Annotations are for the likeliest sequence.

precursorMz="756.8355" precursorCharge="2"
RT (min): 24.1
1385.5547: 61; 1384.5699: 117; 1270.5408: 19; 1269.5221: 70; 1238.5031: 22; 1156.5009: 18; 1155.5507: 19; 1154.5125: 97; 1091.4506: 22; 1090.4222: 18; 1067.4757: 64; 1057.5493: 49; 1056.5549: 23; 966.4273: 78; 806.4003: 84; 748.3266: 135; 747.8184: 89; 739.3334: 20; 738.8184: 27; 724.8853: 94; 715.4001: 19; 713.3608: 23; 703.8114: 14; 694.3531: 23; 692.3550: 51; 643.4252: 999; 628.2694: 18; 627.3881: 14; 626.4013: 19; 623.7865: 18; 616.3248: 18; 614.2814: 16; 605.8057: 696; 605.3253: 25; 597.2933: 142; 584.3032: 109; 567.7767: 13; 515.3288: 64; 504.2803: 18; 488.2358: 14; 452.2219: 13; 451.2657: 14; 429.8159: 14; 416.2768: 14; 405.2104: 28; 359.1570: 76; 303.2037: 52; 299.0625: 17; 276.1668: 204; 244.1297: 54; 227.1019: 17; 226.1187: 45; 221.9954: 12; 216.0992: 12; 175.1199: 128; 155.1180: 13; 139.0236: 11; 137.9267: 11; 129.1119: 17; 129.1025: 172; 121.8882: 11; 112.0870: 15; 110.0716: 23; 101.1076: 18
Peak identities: y1 (175.12); y2 (276.17); y3 (405.21); y4 (504.28); y5 (605.33); y6 (692.36); y7 (806.40); y8 (966.43); y9 (1067.48); y10 (1154.51); y11 (1269.52); y12 (1384.57); b2 (244.13); b3 (359.16); b2-H2O (226.12); b2-NH3 (227.10); a1 (101.11); prec-H2O^2+ (747.82); prec-NH3^2+ (748.33); immonium R-NH3 (112.09); immonium R (129.11)
ID: KDDSTC(+57.02)NSTVETR (very high)
Monoisotopic mass: 1511.6522 Da
Error: +2.8 ppm
Bond coverage: 12 of 12
Source protein: Sp110 nuclear body protein (SP110, Q9HB58)
Location: 322-334
Protein's organism: Homo sapiens
Residues the ladder does not order: none

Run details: Material from Homo sapiens was analysed. The sample: material: cell line; strain: KURAMOCHI. The proteins were cleaved with trypsin. Fragmentation method: HCD.